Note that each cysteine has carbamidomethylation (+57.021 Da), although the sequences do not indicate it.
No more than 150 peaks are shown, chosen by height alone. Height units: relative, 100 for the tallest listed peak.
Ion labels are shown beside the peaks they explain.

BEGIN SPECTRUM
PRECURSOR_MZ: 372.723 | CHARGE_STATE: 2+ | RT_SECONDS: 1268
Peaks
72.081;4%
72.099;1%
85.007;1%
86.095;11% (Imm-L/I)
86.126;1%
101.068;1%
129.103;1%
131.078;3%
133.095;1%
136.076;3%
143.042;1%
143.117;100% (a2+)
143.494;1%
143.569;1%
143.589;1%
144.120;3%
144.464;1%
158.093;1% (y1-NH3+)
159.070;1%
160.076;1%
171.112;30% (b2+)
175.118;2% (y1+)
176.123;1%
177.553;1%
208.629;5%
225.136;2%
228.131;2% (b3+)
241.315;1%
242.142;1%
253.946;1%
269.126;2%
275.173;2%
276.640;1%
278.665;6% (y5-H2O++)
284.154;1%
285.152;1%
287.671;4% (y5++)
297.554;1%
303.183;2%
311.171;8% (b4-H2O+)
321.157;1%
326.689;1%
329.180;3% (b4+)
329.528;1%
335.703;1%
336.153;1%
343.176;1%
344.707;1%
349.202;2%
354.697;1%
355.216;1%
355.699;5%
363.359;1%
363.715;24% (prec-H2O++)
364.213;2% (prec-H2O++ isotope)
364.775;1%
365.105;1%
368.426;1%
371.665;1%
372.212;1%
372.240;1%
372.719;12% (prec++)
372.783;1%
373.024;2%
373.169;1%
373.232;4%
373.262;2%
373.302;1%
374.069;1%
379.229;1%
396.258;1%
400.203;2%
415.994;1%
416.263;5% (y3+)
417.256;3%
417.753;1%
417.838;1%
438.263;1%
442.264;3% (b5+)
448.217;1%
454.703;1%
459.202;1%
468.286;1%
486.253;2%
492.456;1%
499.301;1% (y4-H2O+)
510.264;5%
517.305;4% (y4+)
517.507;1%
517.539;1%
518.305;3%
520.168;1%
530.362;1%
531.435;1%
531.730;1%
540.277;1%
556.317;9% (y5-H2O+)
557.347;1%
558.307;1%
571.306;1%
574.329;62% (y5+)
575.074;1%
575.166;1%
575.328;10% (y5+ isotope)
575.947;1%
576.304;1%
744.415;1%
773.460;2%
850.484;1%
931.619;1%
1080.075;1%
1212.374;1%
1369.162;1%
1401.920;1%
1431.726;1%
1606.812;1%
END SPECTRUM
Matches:
1. GLGTIQR (high)
PTMs: none
Formula: C31H57N11O10
Monoisotopic mass: 743.4290 Da
Share of listed intensity explained: 75%
Stretches of unproven order: G1-L2

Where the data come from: The sample derives from Morus alba. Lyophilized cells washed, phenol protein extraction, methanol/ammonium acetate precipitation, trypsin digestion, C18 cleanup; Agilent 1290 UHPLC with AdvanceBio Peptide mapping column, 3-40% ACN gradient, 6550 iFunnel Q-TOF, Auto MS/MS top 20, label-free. Recorded for this sample: material: suspension culture cells; extract: total protein, phenol extraction, tryptic digest. Enzymatic digestion was performed using trypsin. Instrument = 6550 iFunnel Q-TOF LC/MS; fragmentation = CID.